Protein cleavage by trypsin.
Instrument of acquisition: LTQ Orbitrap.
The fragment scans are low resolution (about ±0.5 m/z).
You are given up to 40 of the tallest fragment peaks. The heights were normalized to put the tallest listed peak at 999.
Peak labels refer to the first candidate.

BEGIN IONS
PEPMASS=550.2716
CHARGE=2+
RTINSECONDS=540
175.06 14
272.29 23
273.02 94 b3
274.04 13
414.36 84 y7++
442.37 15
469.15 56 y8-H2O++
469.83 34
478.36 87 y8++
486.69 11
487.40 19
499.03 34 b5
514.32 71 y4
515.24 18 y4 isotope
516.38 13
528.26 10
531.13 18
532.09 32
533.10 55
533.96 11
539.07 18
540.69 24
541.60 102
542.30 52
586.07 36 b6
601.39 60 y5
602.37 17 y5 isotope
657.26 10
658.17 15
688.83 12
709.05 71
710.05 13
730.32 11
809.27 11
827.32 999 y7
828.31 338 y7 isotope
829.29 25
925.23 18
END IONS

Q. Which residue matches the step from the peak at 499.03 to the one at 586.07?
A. A gap of 87.04 fits serine (S), residue mass 87.03.

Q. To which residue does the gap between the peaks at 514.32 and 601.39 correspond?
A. The match is serine (S): gap 87.07, residue mass 87.03.

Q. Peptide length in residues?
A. Its length is 10 residues.

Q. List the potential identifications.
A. {"SGQPESPELR": "very high"}

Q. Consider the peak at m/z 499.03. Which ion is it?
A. Identity of m/z 499.03: b5 - the first 5 residues (SGQPE), charge 1+.

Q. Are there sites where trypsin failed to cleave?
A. Missed cleavages: none.

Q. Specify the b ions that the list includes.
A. b3, b5 and b6.

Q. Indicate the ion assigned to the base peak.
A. The signal at m/z 827.32 corresponds to y7, namely the last 7 residues (PESPELR), charge 1+.